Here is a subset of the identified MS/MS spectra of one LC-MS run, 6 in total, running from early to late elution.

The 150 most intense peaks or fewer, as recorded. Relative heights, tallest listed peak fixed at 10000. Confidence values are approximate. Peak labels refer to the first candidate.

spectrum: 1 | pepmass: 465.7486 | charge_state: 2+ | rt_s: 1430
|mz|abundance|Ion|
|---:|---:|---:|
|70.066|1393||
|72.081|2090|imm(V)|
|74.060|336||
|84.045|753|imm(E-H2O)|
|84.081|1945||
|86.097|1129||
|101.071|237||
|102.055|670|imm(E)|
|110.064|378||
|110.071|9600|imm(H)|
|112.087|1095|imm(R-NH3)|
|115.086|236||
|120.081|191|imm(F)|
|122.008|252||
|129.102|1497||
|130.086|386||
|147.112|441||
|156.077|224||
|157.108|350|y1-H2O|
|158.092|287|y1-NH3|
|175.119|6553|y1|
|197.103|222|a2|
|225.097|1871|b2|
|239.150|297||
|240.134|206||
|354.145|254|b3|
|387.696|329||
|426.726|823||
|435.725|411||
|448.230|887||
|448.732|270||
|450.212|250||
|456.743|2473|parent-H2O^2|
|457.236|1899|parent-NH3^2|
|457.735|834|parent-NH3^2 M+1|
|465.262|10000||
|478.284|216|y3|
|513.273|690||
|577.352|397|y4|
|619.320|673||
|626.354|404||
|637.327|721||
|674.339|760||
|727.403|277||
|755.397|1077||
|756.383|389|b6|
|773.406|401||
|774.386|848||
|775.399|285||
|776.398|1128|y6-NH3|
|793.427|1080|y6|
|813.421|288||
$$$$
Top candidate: HSEVFRR 0.95
Formula: C40H63N15O11; Intensity explained: 53%; Order not fixed by the main ion series: F5-R6

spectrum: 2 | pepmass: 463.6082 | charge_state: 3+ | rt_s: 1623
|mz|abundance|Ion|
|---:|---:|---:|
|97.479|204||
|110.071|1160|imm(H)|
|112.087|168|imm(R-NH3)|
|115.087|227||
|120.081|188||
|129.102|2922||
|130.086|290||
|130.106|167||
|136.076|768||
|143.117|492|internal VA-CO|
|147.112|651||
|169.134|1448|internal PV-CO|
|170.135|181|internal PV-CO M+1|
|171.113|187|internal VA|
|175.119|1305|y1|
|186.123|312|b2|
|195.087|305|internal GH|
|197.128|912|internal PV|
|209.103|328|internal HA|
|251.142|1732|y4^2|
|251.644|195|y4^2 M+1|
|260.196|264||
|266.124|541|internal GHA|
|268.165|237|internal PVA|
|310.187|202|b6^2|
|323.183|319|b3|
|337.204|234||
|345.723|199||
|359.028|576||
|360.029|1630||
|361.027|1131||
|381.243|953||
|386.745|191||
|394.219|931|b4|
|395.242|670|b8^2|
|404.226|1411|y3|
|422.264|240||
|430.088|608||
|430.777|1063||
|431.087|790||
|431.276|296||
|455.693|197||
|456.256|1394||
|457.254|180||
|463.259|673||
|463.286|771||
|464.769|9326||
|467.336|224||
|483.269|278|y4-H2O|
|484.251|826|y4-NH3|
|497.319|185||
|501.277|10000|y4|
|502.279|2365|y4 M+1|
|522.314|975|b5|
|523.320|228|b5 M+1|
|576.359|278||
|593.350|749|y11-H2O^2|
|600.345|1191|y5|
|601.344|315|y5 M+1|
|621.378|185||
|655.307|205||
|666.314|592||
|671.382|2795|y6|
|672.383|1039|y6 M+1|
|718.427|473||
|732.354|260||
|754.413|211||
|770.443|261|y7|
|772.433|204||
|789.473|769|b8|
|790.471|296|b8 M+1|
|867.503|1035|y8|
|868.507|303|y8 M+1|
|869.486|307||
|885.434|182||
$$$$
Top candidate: KGHAKPVAVPTQR 0.99
Formula: C61H105N21O16; Intensity explained: 55%; Order not fixed by the main ion series: K1-G2, T11-Q12

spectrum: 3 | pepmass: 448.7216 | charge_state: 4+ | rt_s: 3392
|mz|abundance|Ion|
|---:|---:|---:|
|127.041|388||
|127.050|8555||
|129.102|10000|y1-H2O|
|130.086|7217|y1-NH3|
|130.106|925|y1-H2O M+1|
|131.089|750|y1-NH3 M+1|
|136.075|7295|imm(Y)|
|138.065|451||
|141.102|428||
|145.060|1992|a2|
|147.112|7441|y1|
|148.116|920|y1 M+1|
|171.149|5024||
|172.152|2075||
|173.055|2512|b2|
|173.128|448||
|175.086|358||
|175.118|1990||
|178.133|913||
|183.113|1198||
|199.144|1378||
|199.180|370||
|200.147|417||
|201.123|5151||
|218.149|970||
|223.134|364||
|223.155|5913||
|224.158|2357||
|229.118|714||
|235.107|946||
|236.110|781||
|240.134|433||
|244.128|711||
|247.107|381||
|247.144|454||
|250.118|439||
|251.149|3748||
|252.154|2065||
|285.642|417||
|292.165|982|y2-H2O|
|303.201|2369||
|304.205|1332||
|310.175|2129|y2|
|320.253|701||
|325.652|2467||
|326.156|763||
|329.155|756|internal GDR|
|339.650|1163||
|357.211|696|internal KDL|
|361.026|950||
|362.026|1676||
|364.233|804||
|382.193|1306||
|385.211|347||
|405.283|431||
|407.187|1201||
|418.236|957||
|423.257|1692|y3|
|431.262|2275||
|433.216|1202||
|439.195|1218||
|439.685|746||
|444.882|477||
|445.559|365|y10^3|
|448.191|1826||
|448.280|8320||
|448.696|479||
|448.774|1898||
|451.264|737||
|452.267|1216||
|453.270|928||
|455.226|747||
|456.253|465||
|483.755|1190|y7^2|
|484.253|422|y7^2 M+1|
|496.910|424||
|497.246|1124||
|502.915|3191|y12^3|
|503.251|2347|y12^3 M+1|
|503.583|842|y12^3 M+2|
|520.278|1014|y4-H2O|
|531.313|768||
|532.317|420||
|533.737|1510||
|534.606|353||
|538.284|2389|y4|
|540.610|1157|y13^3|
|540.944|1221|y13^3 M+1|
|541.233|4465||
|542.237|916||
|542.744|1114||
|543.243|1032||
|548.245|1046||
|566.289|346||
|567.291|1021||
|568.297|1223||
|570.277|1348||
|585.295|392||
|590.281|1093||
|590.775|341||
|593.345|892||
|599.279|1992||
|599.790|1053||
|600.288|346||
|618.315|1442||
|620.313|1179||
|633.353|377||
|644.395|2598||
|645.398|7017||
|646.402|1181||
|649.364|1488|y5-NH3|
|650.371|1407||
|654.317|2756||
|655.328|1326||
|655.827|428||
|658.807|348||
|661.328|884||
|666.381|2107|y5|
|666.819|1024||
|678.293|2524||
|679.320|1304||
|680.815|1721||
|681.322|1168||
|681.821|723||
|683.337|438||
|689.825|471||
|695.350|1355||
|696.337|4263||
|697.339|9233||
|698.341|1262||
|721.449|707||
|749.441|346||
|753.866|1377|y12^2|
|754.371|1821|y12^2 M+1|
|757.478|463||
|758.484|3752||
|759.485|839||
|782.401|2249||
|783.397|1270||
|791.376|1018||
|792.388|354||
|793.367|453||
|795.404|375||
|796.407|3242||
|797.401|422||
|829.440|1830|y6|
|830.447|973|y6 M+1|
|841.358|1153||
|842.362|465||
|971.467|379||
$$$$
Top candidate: GDIGDRPDHYKDLYK 0.99
Formula: C79H118N22O26; Intensity explained: 28%; Order not fixed by the main ion series: G1-D2, G4-D5, R6-D8

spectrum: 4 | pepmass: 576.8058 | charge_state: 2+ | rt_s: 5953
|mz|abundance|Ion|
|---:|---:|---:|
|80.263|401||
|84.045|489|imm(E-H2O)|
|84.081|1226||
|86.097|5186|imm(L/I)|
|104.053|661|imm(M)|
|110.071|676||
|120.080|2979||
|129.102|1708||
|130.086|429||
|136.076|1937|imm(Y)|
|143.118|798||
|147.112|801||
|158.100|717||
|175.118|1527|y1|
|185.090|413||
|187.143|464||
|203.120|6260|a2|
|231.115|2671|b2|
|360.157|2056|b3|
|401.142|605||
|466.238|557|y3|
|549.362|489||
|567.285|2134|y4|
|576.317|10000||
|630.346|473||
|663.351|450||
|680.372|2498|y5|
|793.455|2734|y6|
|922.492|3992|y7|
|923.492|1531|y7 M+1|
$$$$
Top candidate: MVEILTQYR 0.99
Formula: C51H85N13O15S; Intensity explained: 60%; Order not fixed by the main ion series: M1-V2, Q7-Y8

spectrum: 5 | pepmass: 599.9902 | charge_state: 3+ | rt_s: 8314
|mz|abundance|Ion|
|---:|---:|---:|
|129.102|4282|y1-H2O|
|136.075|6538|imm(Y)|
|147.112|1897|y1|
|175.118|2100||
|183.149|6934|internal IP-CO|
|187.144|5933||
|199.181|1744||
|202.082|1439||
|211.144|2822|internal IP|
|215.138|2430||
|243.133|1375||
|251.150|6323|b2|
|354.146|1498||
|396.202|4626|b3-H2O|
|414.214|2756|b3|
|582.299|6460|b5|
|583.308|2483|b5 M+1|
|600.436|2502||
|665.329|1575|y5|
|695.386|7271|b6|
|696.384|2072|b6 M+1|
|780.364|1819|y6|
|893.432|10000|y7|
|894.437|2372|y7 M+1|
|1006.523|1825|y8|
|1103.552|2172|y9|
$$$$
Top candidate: HLYPAIPILDEQNFK 0.99
Formula: C85H128N20O23; Intensity explained: 80%; Order not fixed by the main ion series: H1-L2, P4-A5, E11-F14

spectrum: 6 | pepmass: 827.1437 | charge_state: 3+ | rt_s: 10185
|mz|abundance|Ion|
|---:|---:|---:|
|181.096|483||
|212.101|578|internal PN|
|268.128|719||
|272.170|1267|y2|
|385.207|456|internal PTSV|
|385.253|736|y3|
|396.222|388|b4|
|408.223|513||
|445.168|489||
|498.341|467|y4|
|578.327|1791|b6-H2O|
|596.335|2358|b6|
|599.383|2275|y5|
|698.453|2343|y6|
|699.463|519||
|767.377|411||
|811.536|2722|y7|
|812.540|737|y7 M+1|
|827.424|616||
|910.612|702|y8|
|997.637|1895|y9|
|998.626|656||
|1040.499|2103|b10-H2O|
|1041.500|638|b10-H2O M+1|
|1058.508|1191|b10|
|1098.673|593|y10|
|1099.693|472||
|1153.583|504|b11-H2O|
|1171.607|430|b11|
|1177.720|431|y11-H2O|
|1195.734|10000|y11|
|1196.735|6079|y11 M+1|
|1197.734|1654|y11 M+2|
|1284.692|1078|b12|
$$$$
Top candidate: APNITVPDYSIIPTSVLVTLLPR 0.99
Formula: C115H191N27O33; Intensity explained: 90%; Order not fixed by the main ion series: A1-I4, T5-V6, P7-S10, P22-R23

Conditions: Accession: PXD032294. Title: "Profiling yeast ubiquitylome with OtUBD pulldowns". The sample is from Saccharomyces cerevisiae. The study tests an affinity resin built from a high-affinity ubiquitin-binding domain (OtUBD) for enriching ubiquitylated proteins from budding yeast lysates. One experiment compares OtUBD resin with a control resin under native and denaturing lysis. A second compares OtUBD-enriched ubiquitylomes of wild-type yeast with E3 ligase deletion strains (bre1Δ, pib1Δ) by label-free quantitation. The protease used was trypsin. Tandem mass spectra were obtained on Q Exactive.